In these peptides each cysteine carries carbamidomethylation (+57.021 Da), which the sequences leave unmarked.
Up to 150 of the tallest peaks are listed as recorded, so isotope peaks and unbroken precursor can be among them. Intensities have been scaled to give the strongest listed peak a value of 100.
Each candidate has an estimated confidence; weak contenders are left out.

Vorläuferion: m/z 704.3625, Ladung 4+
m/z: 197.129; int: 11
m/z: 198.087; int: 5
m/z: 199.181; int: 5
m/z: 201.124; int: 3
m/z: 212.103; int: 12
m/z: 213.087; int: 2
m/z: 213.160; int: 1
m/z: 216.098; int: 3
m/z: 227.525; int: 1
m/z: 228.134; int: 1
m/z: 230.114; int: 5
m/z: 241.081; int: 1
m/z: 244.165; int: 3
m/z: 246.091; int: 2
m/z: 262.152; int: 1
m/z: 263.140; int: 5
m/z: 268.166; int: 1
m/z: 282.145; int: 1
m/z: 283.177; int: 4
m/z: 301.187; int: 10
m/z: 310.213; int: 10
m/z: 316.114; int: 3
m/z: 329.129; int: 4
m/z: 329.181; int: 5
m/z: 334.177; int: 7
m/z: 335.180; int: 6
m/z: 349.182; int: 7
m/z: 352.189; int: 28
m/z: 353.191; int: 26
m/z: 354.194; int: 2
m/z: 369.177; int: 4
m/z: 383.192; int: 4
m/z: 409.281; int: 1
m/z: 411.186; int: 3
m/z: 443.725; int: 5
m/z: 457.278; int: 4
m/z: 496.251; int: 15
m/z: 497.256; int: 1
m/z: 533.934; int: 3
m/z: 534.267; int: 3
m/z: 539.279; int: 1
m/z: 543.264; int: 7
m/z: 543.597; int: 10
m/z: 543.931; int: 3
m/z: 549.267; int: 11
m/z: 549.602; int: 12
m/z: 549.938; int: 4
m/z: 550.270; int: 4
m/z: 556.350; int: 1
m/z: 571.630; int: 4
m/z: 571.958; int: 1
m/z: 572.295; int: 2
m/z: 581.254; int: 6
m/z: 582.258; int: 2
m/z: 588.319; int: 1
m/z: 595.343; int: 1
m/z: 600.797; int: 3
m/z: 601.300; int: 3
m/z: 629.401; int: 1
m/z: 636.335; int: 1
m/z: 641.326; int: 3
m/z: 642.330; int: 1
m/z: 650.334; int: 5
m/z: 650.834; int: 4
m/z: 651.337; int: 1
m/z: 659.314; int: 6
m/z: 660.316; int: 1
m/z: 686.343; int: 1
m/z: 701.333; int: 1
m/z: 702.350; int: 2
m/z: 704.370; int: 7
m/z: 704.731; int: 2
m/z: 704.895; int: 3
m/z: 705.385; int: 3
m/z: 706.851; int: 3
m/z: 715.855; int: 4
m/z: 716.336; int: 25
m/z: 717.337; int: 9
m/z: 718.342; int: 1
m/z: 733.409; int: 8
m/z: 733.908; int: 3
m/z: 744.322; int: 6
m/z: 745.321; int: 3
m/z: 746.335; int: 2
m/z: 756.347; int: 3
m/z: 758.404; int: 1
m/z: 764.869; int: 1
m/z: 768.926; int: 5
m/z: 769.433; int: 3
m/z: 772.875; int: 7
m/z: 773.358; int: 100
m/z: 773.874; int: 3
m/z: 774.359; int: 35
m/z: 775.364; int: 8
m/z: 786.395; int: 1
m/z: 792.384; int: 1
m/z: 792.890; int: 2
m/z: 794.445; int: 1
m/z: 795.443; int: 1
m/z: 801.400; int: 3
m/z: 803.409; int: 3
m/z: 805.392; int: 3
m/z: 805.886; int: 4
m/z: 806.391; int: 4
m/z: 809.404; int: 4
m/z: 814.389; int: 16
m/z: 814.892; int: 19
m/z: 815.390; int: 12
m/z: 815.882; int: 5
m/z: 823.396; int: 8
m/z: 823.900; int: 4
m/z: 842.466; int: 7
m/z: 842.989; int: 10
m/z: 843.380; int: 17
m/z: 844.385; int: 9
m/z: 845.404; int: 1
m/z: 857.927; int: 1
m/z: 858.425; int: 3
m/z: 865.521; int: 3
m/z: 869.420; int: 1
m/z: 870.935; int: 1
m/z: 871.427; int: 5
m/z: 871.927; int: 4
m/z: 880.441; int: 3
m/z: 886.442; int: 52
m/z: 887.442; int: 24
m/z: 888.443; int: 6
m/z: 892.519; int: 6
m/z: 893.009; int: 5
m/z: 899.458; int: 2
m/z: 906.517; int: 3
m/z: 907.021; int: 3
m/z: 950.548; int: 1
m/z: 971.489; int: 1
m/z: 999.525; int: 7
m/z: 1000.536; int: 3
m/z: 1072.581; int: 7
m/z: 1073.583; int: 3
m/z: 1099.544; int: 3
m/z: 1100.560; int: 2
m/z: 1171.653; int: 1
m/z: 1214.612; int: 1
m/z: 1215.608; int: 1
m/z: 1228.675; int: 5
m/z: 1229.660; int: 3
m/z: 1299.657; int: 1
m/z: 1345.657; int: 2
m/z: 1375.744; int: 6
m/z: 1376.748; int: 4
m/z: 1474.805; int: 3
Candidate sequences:
#1 GLPPSSPDYVKQTVMNTLLGGYFSSR (0.99)
Modified residues: none | Calculated monoisotopic mass: 2813.4058 Da | Mass error: +5.4 ppm | Intensity explained: 39% | Cleavages seen: 14 of 25 | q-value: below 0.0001 | Observed mass: 2813.421 Da | Residues the ladder does not order: G1-P3, P4-S6, D8-V14, S25-R26
Annotated peaks: y(2) (262.152) | y(3) (349.182) | y(4) (496.251) | y(5) (659.314) | y(6) (716.336) | y(7) (773.358) | y(8) (886.442) | y(8)++ (443.725) | y(9) (999.525) | y(11) (1214.612) | y(12) (1345.657) | b(3) (268.166) | b(6) (539.279) | b(7) (636.335) | b(16)++ (857.927) | y(8)-NH3 (869.420) | b(15)-NH3++ (792.384) | int LGG (228.134) | int PPS (282.145) | int QTV (329.181) | int PPSS (369.177) | int VKQT (457.278) | int PPSSPD (581.254) | y(4) 13C (497.256) | int PPSSPD 13C (582.258) | y(5) 13C (660.316) | y(6) 13C (717.337) | y(6) 13C2 (718.342) | y(7) 13C (774.359) | y(7) 13C2 (775.364) | b(15)-NH3++ 13C (792.890) | y(8) 13C (887.442) | y(8) 13C2 (888.443) | y(9) 13C (1000.536) | y(11) 13C (1215.608)

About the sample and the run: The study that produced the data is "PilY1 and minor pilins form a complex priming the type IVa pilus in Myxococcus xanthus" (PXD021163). Derived from Myxococcus xanthus DK 1622. Sample details: strain: DK1622 derivative. Protein cleavage by trypsin. For these measurements the instrument was Q Exactive.